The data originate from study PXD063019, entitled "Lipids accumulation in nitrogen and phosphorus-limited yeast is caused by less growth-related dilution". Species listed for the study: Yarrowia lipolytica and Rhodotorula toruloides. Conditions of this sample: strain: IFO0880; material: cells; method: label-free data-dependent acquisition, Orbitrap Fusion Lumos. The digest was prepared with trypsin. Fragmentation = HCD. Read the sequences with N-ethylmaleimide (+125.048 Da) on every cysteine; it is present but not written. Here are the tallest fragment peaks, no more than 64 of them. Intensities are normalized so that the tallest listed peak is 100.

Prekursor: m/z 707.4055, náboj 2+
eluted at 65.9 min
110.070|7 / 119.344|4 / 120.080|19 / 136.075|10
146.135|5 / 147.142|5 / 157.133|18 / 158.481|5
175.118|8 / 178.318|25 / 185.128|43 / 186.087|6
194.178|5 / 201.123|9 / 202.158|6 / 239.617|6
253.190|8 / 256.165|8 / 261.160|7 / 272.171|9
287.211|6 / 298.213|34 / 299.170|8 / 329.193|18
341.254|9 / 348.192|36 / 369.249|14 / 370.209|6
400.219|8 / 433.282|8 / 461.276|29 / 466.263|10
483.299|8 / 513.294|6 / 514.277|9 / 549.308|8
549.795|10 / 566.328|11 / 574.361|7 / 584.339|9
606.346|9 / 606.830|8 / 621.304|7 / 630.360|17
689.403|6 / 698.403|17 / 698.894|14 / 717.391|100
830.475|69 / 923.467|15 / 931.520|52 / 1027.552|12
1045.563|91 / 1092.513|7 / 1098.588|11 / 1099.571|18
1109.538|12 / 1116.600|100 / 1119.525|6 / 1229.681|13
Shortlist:
  LAIANTISSTLGPR - 99%
Chemical formula: C61H108N18O20 | Calculated mass: 1412.7987 Da | Precursor error: -1.6 ppm | Share of listed intensity explained: 74% | Bonds covered: 10 of 13 | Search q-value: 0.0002 | Observed mass: 1412.796 Da | Peptide ends: one end was not made by the enzyme | Stretches of unproven order: L1-A2, S9-L11
What each peak is: 1116.600 y11; 717.391 y7; 1045.563 y10; 830.475 y8; 931.520 y9; 185.128 b2; 298.213 b3; 1099.571 y11-17; 157.133 a2; 329.193 y3; 698.403 precursor-18^2+; 630.360 y6; 698.894 precursor-17^2+; 369.249 b4; 1229.681 y12; 1027.552 y10-18; 566.328 b6-18; 1098.588 y11-18; 549.795 y11-18^2+; 466.263 y9^2+; 514.277 y10-18^2+; 606.346 y12-18^2+; 272.171 y2; 584.339 b6; 341.254 a4; 201.123 int IS; 175.118 y1; 400.219 int IANT; 256.165 int AIA; 299.170 int IAN; 606.830 y12-17^2+; 370.209 int AIAN; 186.087 int AN